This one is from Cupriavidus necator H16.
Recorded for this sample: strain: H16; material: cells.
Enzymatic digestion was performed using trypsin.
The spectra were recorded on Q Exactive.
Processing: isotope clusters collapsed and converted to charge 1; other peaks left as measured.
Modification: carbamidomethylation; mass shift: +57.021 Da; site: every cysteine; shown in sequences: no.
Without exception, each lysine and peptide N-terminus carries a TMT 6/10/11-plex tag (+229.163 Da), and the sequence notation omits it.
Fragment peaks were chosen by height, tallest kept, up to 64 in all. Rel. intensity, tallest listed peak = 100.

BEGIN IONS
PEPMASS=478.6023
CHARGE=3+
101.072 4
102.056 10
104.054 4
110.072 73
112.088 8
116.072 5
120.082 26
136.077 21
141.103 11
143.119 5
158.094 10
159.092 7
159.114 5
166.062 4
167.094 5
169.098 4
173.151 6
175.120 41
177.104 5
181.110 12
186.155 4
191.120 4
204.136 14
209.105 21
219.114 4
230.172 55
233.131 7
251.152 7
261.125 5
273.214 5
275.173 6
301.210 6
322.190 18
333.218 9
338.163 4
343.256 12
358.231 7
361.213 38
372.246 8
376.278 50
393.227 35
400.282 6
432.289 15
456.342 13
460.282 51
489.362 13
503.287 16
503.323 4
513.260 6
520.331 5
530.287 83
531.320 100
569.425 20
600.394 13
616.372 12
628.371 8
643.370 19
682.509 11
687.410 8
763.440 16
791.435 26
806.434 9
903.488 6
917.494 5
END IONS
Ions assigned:
m/z 104.054: immonium M
m/z 110.072: immonium H
m/z 112.088: immonium R-NH3
m/z 120.082: immonium F
m/z 136.077: immonium Y
m/z 141.103: internal AP-CO
m/z 158.094: y1-NH3
m/z 169.098: internal AP
m/z 175.120: y1
m/z 181.110: internal HA-CO
m/z 191.120: internal AF-CO
m/z 209.105: internal HA
m/z 219.114: internal AF
m/z 230.172: whole tag
m/z 233.131: internal PY-CO
m/z 251.152: internal IH
m/z 261.125: internal PY
m/z 322.190: y2
m/z 333.218: a1
m/z 361.213: b1
m/z 393.227: y3
m/z 432.289: a2
m/z 460.282: b2
m/z 503.323: a3
m/z 513.260: y4-NH3
m/z 530.287: y4
m/z 531.320: b3
m/z 628.371: b4
m/z 643.370: y5
m/z 763.440: a5
m/z 791.435: b5
m/z 806.434: y6
m/z 903.488: y7
Shortlist:
- MVAPYIHAFR [confident]
Chemical formula: C65[13C]4H105N16[15N]O14S | Calculated monoisotopic mass: 1432.7852 Da | Precursor error: -0.1 ppm | Intensity explained: 72% | Protein's organism: Cupriavidus necator | Order not shown by the fragments: none